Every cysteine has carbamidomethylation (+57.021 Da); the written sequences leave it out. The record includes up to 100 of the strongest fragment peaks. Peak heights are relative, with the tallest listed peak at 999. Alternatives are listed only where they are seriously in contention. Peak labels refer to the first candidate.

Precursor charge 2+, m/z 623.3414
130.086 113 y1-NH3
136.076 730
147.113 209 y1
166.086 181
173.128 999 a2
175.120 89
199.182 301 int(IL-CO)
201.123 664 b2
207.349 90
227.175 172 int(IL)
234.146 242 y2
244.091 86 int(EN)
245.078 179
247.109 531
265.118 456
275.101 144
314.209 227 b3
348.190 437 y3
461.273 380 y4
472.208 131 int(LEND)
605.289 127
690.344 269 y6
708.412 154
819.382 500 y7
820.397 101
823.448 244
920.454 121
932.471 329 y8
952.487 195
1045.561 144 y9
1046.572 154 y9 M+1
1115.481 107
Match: SILLENDINSK
Reliability: 99%
Chemical formula: C53H92N14O20; Mass error: +5.6 ppm; Matched intensity: 61%; Bond coverage: 8 of 10; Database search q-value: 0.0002; Order taken from the database: S1-I2, N6-D7

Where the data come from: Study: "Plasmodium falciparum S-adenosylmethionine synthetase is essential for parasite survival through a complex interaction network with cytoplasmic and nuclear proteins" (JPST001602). Conditions of this sample: organism: Plasmodium falciparum; strain: NF54; extract: streptavidin pull-down of biotinylated proteins; method: nanoLC-MS/MS Orbitrap Exploris 480 DDA positive mode. Proteolytic enzyme: trypsin. The experiment used HCD for fragmentation.